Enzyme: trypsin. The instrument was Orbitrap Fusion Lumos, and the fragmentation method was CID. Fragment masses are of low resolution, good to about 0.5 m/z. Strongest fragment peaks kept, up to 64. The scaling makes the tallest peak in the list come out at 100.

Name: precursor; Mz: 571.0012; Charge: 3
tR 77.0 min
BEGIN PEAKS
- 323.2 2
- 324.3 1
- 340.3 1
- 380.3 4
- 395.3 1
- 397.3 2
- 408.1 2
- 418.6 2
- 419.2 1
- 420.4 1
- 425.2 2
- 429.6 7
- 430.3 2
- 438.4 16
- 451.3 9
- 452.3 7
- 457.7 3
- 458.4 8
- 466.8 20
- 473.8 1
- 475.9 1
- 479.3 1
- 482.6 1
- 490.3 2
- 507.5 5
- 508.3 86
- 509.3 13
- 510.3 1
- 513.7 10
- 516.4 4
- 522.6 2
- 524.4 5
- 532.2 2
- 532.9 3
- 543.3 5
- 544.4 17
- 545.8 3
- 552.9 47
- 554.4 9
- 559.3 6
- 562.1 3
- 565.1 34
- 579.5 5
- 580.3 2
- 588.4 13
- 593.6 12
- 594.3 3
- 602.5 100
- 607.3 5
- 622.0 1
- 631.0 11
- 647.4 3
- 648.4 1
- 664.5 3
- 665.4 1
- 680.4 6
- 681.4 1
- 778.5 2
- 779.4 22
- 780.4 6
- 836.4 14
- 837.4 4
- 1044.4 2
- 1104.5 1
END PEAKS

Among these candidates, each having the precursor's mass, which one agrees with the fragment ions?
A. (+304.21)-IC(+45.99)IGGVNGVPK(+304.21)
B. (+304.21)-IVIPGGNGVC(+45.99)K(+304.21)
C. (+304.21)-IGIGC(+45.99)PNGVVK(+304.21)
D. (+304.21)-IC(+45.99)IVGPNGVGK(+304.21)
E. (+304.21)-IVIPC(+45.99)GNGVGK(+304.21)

(+304.21)-IC(+45.99)IVGPNGVGK(+304.21), labeled D. A count of matched b and y ions gives 6 for A, 3 for B, 5 for C, 14 for D and 8 for E.

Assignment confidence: very high
What each peak is:
  602.5 b(9)^2
  508.3 y(2)
  552.9 b(8)^2
  565.1 prec-H2O^3
  779.4 b(4)
  466.8 y(7)^2
  438.4 y(6)^2
  836.4 b(5)
  509.3 y(2) 13C
  593.6 b(9)-H2O^2
  631.0 b(10)^2
  451.3 y(1)
  680.4 b(3)
  780.4 b(4) 13C
  607.3 y(3)
  524.4 b(7)^2
  837.4 b(5) 13C
  516.4 y(8)^2
  664.5 y(4)
  778.5 y(5)
  681.4 b(3) 13C
  665.4 y(4) 13C